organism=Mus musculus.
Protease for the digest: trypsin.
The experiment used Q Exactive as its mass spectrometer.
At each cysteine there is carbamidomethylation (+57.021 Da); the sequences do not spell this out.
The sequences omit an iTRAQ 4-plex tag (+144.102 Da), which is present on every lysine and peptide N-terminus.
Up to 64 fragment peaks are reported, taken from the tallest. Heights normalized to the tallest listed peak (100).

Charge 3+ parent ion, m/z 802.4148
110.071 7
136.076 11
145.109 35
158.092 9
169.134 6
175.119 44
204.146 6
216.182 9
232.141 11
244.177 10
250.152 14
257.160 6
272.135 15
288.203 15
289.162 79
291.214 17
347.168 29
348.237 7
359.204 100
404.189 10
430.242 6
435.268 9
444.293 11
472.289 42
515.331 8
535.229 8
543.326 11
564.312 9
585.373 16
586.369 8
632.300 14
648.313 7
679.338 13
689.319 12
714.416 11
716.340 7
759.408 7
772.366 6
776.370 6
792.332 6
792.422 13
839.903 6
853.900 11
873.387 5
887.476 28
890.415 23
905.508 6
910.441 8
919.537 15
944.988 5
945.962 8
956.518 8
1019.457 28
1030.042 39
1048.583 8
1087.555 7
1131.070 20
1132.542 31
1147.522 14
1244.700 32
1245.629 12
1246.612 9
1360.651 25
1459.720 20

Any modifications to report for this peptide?
Yes, the peptide carries deamidation on N2.

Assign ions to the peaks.
- 175.119: y_1 +R
- 515.331: y_5
- 586.369: y_6 +A
- 919.537: y_9 +GYL
- 1048.583: y_10 +E
- 1244.700: y_12 +PV
- 887.476: y_16++
- 944.988: y_17++ +D
- 1030.042: y_19++ +GL
- 1087.555: y_20++ +N(+0.98)
- 232.141: b_1 +S
- 347.168: b_2 +N(+0.98)
- 404.189: b_3 +G
- 632.300: b_5 +LD
- 792.332: b_6 +C
- 679.338: b_11++
- 772.366: b_13++ +EG
- 853.900: b_14++ +Y
- 910.441: b_15++ +L
- 945.962: b_16++ +A
- 158.092: y_1-NH3
- 257.160: y_2-NH3
- 873.387: b_7-H2O
- 204.146: a_1
- 136.076: Imm-Y
- 145.109: intact tag

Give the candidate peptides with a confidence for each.
1) SN(+0.98)GLDCVNRPVEGYLAVAAVR (99%)

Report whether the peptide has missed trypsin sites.
None present.

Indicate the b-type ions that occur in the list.
b1, b2, b3, b5, b6, b11, b13, b14, b15 and b16.